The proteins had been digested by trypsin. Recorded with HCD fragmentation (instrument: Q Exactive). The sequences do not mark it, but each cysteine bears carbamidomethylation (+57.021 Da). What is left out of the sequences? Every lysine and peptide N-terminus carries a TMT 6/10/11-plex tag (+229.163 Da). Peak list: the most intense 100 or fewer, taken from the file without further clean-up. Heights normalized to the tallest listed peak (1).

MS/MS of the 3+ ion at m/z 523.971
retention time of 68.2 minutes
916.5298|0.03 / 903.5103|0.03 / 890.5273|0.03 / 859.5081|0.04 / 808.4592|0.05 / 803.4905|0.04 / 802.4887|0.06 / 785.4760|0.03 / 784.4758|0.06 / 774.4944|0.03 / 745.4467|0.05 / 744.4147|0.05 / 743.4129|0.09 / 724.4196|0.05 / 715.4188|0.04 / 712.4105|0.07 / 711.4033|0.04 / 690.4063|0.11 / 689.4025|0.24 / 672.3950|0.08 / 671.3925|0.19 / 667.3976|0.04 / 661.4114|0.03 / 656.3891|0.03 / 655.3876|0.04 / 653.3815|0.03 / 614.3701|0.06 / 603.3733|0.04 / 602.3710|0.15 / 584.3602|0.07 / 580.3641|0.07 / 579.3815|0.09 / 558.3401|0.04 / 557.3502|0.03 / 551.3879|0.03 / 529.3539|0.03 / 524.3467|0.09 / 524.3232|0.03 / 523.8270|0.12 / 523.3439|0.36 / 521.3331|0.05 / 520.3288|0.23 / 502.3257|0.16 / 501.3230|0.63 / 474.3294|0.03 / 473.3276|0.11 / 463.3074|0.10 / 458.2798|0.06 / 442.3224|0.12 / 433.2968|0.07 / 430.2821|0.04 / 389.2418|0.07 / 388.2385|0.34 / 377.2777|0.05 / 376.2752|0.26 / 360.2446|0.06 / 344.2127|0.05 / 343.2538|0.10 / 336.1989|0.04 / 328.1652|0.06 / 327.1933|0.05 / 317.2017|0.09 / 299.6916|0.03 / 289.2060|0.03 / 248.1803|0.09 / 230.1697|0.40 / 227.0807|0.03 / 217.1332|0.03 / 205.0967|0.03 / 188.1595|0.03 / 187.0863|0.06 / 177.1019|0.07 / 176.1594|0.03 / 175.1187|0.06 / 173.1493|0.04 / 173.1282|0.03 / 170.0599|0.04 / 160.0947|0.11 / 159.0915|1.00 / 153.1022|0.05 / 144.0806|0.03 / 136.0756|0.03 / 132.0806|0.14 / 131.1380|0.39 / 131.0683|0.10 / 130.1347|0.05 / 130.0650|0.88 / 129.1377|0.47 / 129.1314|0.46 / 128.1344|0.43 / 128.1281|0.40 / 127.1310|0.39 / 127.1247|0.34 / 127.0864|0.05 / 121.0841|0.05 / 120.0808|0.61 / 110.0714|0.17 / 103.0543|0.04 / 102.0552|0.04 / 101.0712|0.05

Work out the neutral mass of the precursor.
Computed: 1568.891 Da. Method: (m/z − 1.00728) × 3.

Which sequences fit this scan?
SALPFTGFGSK
Certainty: 99%

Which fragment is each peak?
Imm-F 120.08, Imm-F iso1 121.08, reporter 127.12, reporter 127.13, reporter 128.13, reporter 128.13, reporter 129.13, reporter 129.14, reporter 130.13, reporter 131.14, intact tag 230.17, a1 289.21, b1 317.20, a2 360.24, y1 376.28, y1 iso1 377.28, b2 388.24, b2 iso1 389.24, y2 463.31, a3 473.33, a3 iso1 474.33, b3 501.32, b3 iso1 502.33, y3 520.33, y3 iso1 521.33, b4-H2O 580.36, y4 667.40, y5 724.42, b5 745.45, b7 903.51